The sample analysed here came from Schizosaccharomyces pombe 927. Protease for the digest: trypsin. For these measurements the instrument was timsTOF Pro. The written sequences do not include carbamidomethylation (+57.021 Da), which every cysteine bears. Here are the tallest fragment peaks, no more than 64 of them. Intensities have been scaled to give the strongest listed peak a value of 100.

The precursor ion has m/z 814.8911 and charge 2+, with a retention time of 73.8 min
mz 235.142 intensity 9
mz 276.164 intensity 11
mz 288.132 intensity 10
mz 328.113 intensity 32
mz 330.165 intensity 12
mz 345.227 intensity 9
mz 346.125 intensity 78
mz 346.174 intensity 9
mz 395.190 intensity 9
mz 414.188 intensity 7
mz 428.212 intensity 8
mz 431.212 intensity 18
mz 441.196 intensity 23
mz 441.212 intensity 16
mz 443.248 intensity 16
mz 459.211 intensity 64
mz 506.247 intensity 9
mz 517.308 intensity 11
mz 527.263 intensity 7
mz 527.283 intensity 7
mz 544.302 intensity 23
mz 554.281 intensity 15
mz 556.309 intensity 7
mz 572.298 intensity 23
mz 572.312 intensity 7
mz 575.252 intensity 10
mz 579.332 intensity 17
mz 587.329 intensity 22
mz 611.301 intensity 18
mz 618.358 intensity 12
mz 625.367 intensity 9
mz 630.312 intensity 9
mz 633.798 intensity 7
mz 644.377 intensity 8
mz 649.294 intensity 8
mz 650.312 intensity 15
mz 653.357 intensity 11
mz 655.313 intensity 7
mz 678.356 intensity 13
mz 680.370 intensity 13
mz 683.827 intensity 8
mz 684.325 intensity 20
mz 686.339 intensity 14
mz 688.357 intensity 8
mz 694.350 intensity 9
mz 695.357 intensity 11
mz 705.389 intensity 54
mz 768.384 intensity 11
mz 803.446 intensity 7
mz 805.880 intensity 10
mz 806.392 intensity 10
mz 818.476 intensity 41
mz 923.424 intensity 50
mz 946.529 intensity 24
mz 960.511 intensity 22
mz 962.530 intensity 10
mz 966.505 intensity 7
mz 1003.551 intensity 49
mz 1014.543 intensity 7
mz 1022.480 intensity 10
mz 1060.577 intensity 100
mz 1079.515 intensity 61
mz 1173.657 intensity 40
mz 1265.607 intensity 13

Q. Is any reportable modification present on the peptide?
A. No, none to report.

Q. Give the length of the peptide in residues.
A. It has 14 residues.

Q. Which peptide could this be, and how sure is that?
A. VYTWGVNDDYALGR
P(correct): 0.99

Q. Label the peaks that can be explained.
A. y3 at 345.227, y5 at 579.332, y6 at 694.350, y8 at 923.424, y9 at 1022.480, y10 at 1079.515, y11 at 1265.607, y12 2+ at 683.827, b3-H2O at 346.174, b6-H2O at 688.357, a2 at 235.142, prec-H2O 2+ at 805.880

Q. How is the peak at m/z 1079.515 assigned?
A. Assignment for m/z 1079.515: y10, i.e. the last 10 residues (GVNDDYALGR), charge 1+.